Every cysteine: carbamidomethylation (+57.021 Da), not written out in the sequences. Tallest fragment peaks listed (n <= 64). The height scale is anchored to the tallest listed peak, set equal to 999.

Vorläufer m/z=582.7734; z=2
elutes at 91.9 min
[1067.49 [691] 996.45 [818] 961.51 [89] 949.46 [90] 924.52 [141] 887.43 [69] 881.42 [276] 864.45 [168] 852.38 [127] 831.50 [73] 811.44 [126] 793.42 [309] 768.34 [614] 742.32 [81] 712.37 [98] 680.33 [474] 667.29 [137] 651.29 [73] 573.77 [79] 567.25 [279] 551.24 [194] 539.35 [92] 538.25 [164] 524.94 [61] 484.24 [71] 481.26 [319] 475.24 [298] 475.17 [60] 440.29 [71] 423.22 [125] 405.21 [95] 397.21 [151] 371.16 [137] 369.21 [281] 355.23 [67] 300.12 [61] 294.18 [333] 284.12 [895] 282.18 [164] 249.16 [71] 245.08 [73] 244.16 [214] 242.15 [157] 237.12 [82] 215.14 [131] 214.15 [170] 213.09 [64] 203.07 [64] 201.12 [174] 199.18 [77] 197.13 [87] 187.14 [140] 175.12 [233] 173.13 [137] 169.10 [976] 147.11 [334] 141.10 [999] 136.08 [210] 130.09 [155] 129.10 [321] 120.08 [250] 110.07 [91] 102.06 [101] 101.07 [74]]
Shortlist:
#1 PADITEDEFK: 0.99
Modifications: none
Elemental formula: C51H77N11O20
Precursor mass error: -2.0 ppm
Explained intensity: 60%
Taxon: Homo sapiens
Order taken from the database: none
Explained peaks: y1 +K 147.11 | y2 +F 294.18 | y3 +E 423.22 | y4 +D 538.25 | y5 +E 667.29 | y6 +T 768.34 | y7 +I 881.42 | y8 +D 996.45 | y9 +A 1067.49 | b2 +PA 169.10 | b3 +D 284.12 | b4 +I 397.21 | b7 +TED 742.32 | y1-18 129.10 | y1-17 130.09 | y3-18 405.21 | a2 141.10 | a4 369.21 | p-18^2+ 573.77 | int IT-28 187.14 | int IT-18 197.13 | int IT 215.14 | int ED 245.08 | int TEDE 475.17 | immonium E 102.06 | immonium F 120.08

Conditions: The analysed material came from Homo sapiens. Sample details: material: cell line; strain: 59M. Peptide fragmentation: HCD.